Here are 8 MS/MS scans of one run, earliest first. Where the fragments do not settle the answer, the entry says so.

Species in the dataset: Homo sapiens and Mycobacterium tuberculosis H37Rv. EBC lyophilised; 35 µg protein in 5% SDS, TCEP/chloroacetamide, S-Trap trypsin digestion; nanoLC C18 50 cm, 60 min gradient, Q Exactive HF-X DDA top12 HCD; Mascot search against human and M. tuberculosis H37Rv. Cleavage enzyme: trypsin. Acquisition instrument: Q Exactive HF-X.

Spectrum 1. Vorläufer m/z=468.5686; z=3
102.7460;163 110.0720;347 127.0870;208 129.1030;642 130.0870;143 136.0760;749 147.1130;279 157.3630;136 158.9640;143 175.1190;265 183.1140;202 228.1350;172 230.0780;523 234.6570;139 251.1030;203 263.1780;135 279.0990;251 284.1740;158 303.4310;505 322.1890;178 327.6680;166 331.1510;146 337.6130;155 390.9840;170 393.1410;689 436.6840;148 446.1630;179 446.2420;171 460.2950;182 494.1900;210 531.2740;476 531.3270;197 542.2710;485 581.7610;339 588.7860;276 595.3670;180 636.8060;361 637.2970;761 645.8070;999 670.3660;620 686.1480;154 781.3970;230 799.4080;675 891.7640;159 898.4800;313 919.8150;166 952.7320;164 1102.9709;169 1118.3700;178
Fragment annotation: {"147.1130": "y1+", "542.2710": "y5+", "670.3660": "y6+", "799.4080": "y7+", "898.4800": "y8+", "531.2740": "y9++", "588.7860": "y10++", "645.8070": "y11++", "228.1350": "b2+", "129.1030": "y1-H2O+", "130.0870": "y1-NH3+", "781.3970": "y7-H2O+", "636.8060": "y11-H2O++", "637.2970": "y11-NH3++", "230.0780": "int(ND)", "251.1030": "int(DY-CO)", "279.0990": "int(DY)", "393.1410": "int(NDY)", "110.0720": "imm H", "136.0760": "imm Y"}
Suggested sequence: INDYVEKGSH[Carbamidomethyl]GK
Assignment confidence: 70%
Precursor neutral mass: 1402.684 Da

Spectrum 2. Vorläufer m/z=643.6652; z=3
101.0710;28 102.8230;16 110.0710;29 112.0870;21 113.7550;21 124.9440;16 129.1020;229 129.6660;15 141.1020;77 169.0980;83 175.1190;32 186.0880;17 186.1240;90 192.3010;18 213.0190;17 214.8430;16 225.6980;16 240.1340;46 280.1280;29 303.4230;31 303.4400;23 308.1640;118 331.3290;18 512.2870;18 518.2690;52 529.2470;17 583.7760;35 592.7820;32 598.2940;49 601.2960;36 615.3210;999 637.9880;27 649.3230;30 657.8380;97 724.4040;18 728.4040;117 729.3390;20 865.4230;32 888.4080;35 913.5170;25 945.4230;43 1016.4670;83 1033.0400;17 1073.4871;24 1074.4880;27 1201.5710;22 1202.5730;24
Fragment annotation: {"175.1190": "y1+", "518.2690": "y5+", "728.4040": "y7+", "913.5170": "y8+", "865.4230": "y16++", "615.3210": "b6+", "308.1640": "b6++", "888.4080": "b9+", "1016.4670": "b10+", "1201.5710": "b11+", "601.2960": "b11++", "657.8380": "b12++", "512.2870": "y9-H2O++", "598.2940": "b6-NH3+", "592.7820": "b11-NH3++", "649.3230": "b12-NH3++", "637.9880": "prec-NH3+++", "186.0880": "int(GQ)", "101.0710": "imm Q", "112.0870": "imm R-NH3", "1202.5730": "b11+ iso1"}
Suggested sequence: KATEGQGSEQK[Carbamidomethyl]IPGATNR
Assignment confidence: 35%
Precursor neutral mass: 1927.974 Da

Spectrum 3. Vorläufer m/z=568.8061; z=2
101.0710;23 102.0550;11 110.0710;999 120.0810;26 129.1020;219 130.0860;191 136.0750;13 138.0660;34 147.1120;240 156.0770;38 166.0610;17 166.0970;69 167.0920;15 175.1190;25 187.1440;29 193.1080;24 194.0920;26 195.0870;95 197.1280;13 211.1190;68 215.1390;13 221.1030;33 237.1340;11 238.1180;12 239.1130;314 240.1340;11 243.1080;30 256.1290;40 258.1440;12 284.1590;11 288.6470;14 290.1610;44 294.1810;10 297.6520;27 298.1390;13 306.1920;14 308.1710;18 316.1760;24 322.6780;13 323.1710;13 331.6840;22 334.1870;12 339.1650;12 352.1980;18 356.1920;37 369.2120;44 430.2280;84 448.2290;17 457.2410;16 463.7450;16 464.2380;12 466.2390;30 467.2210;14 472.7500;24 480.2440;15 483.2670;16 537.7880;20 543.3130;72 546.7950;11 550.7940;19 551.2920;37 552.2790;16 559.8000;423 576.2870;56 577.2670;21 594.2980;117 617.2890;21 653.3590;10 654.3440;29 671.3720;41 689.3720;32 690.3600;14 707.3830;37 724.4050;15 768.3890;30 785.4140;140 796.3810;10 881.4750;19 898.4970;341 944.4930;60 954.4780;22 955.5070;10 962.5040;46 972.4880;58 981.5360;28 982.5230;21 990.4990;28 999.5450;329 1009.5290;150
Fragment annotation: {"147.1120": "y1+", "430.2280": "y4+", "543.3130": "y5+", "671.3720": "y6+", "785.4140": "y7+", "898.4970": "y8+", "999.5450": "y9+", "239.1130": "b2+", "352.1980": "b3+", "466.2390": "b4+", "594.2980": "b5+", "297.6520": "b5++", "707.3830": "b6+", "990.4990": "b9+", "129.1020": "y1-H2O+", "130.0860": "y1-NH3+", "653.3590": "y6-H2O+", "654.3440": "y6-NH3+", "768.3890": "y7-NH3+", "881.4750": "y8-NH3+", "981.5360": "y9-H2O+", "982.5230": "y9-NH3+", "221.1030": "b2-H2O+", "334.1870": "b3-H2O+", "448.2290": "b4-H2O+", "576.2870": "b5-H2O+", "577.2670": "b5-NH3+", "288.6470": "b5-H2O++", "689.3720": "b6-H2O+", "690.3600": "b6-NH3+", "972.4880": "b9-H2O+", "211.1190": "a2+", "962.5040": "a9+", "559.8000": "prec-H2O++", "187.1440": "int(TL-CO)", "197.1280": "int(TL-H2O)", "215.1390": "int(TL)", "243.1080": "int(NQ)", "298.1390": "int(ID[Dehydrated]S)", "339.1650": "int(QID[Dehydrated])", "356.1920": "int(LNQ)", "457.2410": "int(TLNQ)", "101.0710": "imm Q", "110.0710": "imm H"}
Suggested sequence: HTLNQID[Dehydrated]SVK
Assignment confidence: 60%
Next best: HTLNQIDS[Dehydrated]VK (confidence 30%)
The doubt is over which residue is modified.
Precursor neutral mass: 1135.598 Da

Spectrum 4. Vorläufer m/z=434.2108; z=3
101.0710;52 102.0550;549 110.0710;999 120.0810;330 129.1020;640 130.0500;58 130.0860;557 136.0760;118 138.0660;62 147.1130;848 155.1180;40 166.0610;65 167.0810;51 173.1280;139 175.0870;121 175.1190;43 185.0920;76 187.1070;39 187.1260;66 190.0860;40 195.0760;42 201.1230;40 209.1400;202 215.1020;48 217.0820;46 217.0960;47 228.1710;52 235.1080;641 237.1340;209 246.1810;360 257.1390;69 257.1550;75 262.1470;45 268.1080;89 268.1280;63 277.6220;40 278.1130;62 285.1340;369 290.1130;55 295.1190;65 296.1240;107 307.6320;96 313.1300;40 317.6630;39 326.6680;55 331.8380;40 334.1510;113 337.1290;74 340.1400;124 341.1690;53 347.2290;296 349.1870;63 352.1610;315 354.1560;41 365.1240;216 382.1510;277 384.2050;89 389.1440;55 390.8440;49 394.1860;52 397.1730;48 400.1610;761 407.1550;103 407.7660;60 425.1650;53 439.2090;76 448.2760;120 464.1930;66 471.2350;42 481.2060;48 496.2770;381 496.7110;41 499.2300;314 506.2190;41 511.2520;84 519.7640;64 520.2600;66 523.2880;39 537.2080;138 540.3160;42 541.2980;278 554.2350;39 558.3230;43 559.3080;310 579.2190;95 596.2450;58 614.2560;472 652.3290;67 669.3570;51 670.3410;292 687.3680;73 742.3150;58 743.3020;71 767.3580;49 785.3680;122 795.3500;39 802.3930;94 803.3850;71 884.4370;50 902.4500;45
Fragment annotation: {"147.1130": "y1+", "246.1810": "y2+", "347.2290": "y3+", "558.3230": "y5+", "687.3680": "y6+", "802.3930": "y7+", "519.7640": "y9++", "400.1610": "b3+", "499.2300": "b4+", "614.2560": "b5+", "307.6320": "b5++", "743.3020": "b6+", "129.1020": "y1-H2O+", "130.0860": "y1-NH3+", "228.1710": "y2-H2O+", "540.3160": "y5-H2O+", "541.2980": "y5-NH3+", "669.3570": "y6-H2O+", "670.3410": "y6-NH3+", "785.3680": "y7-NH3+", "884.4370": "y8-NH3+", "511.2520": "y9-NH3++", "382.1510": "b3-H2O+", "596.2450": "b5-H2O+", "235.1080": "a2+", "471.2350": "a4+", "167.0810": "int(T[Dehydrated]T-H2O)", "173.1280": "int(TV-CO)", "185.0920": "int(T[Dehydrated]T)", "187.1070": "int(VD-CO)", "201.1230": "int(TV)", "209.1400": "int(HV-CO)", "215.1020": "int(VD)", "237.1340": "int(HV)", "257.1390": "int(FH-CO)", "285.1340": "int(FH)", "352.1610": "int(HVD)", "384.2050": "int(FHV)", "481.2060": "int(HVDE)", "101.0710": "imm Q", "102.0550": "imm E", "110.0710": "imm H", "120.0810": "imm F"}
Suggested sequence: DFHVDEQT[Dehydrated]TVK
Assignment confidence: 25%
Next best: DFHVDE[Dehydrated]QTTVK (confidence 20%)
The doubt is over which residue is modified.
Precursor neutral mass: 1299.611 Da

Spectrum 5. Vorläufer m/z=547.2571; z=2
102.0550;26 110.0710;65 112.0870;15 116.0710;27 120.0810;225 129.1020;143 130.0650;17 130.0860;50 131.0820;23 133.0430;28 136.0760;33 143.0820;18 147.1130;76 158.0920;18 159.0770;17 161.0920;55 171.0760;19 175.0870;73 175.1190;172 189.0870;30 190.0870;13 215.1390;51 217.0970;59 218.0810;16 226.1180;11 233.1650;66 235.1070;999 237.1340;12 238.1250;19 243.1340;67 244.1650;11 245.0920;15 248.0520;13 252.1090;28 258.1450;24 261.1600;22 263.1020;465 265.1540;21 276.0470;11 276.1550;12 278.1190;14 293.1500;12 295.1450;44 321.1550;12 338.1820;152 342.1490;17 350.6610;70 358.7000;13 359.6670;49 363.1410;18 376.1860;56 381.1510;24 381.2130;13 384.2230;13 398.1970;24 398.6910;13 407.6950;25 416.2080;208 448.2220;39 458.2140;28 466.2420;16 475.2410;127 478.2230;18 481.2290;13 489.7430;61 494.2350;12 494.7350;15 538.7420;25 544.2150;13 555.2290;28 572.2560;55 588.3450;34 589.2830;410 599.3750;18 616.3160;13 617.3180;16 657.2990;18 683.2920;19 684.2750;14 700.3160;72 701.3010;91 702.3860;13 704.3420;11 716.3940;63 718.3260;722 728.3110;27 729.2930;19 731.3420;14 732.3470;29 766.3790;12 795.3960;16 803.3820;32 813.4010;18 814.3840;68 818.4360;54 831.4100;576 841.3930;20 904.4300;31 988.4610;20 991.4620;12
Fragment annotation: {"175.1190": "y1+", "338.1820": "y2+", "475.2410": "y3+", "589.2830": "y4+", "295.1450": "y4++", "718.3260": "y5+", "359.6670": "y5++", "831.4100": "y6+", "416.2080": "y6++", "489.7430": "y7++", "263.1020": "b2+", "376.1860": "b3+", "158.0920": "y1-NH3+", "321.1550": "y2-NH3+", "458.2140": "y3-NH3+", "572.2560": "y4-NH3+", "700.3160": "y5-H2O+", "701.3010": "y5-NH3+", "350.6610": "y5-H2O++", "813.4010": "y6-H2O+", "814.3840": "y6-NH3+", "407.6950": "y6-NH3++", "481.2290": "y7-NH3++", "245.0920": "b2-H2O+", "235.1070": "a2+", "538.7420": "prec-NH3++", "215.1390": "int(LE-CO)", "233.1650": "int(FL-CO)", "243.1340": "int(LE)", "252.1090": "int(NH)", "261.1600": "int(FL)", "363.1410": "int(ENH-H2O)", "381.1510": "int(ENH)", "494.2350": "int(LENH)", "544.2150": "int(ENHY)", "102.0550": "imm E", "110.0710": "imm H", "112.0870": "imm R-NH3", "120.0810": "imm F", "136.0760": "imm Y"}
Suggested sequence: DFLENHYR
Assignment confidence: 99%
Modified residues: none
Share of listed intensity explained: 77%
Precursor neutral mass: 1092.500 Da

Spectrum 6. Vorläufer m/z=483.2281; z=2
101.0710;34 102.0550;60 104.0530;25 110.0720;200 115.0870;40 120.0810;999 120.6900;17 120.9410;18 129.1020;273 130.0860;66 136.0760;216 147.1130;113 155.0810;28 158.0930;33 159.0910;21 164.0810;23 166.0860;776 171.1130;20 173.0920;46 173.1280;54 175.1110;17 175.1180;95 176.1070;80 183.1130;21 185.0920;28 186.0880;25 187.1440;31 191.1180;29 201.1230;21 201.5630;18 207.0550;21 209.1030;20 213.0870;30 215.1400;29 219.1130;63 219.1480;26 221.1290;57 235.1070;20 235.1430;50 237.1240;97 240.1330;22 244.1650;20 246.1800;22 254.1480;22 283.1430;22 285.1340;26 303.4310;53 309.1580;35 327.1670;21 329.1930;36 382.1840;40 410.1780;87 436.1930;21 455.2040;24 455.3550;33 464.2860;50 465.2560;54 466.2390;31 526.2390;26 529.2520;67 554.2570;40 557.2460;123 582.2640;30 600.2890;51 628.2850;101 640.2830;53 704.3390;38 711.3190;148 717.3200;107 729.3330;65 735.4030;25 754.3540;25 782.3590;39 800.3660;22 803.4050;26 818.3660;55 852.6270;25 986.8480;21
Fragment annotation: {"166.0860": "y1+", "237.1240": "y2+", "186.0880": "b2+", "410.1780": "b4+", "557.2460": "b5+", "628.2850": "b6+", "729.3330": "b7+", "800.3660": "b8+", "219.1130": "y2-H2O+", "711.3190": "b7-H2O+", "782.3590": "b8-H2O+", "158.0930": "a2+", "382.1840": "a4+", "529.2520": "a5+", "600.2890": "a6+", "155.0810": "int(AT-H2O)", "173.0920": "int(AT)", "285.1340": "int(HF)", "110.0720": "imm H", "120.0810": "imm F"}
Suggested sequence: ANSHFATAF
Assignment confidence: 99%
Modified residues: none
Share of listed intensity explained: 55%
Precursor neutral mass: 964.442 Da

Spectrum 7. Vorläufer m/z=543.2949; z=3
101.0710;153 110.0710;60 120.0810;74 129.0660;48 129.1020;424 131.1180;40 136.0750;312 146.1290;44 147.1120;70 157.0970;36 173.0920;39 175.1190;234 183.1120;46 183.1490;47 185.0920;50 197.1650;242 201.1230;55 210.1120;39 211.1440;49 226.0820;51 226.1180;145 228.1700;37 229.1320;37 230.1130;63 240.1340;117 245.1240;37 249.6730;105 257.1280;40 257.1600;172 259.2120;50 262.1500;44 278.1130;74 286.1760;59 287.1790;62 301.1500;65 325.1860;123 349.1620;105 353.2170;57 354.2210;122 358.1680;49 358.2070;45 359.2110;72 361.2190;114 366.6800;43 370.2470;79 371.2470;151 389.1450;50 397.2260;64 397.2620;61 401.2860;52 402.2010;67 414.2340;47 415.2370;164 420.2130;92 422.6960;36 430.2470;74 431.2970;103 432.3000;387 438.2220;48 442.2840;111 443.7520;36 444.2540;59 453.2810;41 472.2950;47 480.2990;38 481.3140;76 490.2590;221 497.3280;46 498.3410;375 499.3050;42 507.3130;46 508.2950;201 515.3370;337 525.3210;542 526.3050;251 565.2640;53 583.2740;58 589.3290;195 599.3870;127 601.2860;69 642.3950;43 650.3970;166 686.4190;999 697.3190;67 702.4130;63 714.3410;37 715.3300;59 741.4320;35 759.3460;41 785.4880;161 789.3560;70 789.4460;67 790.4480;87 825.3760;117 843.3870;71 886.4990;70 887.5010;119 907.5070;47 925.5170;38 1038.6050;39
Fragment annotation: {"175.1190": "y1+", "401.2860": "y3+", "498.3410": "y4+", "249.6730": "y4++", "599.3870": "y5+", "686.4190": "y6+", "785.4880": "y7+", "438.2220": "b2+", "601.2860": "b3+", "301.1500": "b3++", "715.3300": "b4+", "358.1680": "b4++", "843.3870": "b5+", "481.3140": "y4-NH3+", "420.2130": "b2-H2O+", "583.2740": "b3-H2O+", "697.3190": "b4-H2O+", "349.1620": "b4-H2O++", "825.3760": "b5-H2O+", "101.0710": "imm Q", "120.0810": "imm F", "136.0750": "imm Y"}
Suggested sequence: K[Hex]FYNQVSTPLLR
Assignment confidence: 70%
Precursor neutral mass: 1626.863 Da

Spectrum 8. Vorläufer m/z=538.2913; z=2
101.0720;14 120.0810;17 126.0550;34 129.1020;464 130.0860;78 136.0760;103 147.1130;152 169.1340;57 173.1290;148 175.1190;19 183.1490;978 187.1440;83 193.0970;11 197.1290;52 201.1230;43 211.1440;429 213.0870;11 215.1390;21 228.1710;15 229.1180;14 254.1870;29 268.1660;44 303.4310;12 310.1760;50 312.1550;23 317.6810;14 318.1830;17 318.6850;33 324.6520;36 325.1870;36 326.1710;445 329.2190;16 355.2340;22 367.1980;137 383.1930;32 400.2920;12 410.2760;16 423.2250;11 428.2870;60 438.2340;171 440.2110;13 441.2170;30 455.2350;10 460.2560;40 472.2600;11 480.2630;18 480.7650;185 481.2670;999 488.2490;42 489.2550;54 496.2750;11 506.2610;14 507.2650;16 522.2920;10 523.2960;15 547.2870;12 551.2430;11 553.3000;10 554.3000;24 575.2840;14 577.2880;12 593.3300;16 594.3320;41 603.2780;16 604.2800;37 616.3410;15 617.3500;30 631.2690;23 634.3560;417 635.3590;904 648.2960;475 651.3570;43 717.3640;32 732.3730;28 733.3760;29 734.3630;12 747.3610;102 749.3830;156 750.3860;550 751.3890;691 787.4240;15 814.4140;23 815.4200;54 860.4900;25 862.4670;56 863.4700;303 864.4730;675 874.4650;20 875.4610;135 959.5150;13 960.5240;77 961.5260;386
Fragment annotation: {"175.1190": "y1+", "551.2430": "y4+", "648.2960": "y5+", "324.6520": "y5++", "747.3610": "y6+", "875.4610": "y7+", "438.2340": "y7++", "201.1230": "b2+", "329.2190": "b3+", "428.2870": "b4+", "787.4240": "b7+", "631.2690": "y5-NH3+", "410.2760": "b4-H2O+", "173.1290": "a2+", "400.2920": "a4+"}
Suggested sequence: TVKVPMMNR
Assignment confidence: 80%
Precursor neutral mass: 1074.568 Da